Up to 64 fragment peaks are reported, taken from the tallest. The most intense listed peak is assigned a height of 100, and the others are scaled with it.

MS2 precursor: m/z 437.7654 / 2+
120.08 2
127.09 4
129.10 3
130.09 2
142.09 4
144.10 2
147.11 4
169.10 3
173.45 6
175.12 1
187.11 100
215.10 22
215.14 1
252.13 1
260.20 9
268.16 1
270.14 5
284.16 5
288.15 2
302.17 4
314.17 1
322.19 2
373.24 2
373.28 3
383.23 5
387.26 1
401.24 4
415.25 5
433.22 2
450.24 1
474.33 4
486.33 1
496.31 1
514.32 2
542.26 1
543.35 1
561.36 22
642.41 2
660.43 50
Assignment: DVVSTLLK
Confidence in the match: 99%
Modifications: none; Monoisotopic mass: 873.5171 Da; Precursor error: -1.0 ppm; Explained intensity: 85%; Bond coverage: 6 of 7; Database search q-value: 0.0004; From protein: Uncharacterized protein (CLOSTASPAR_06018, C0D9R8); Protein positions: 37-44; Species: [Clostridium] asparagiforme; Precursor neutral mass: 873.516 Da
Peak assignments: 187.11 -> a2; 660.43 -> y6; 215.10 -> b2; 561.36 -> y5; 260.20 -> y2; 284.16 -> STL-18 internal; 270.14 -> VST-18 internal; 415.25 -> STLL internal; 147.11 -> y1; 401.24 -> VSTL internal; 474.33 -> y4; 302.17 -> STL internal; 129.10 -> y1-18; 373.28 -> y3; 642.41 -> y6-18; 288.15 -> VST internal; 130.09 -> y1-17; 314.17 -> b3; 215.14 -> TL internal; 543.35 -> y5-18

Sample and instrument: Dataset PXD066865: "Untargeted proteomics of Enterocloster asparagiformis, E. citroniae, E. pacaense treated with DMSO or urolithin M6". Sample conditions: material: cell lysate; treatment: vehicle (DMSO); time: 4 h. enzyme=trypsin. Recorded on Orbitrap Fusion.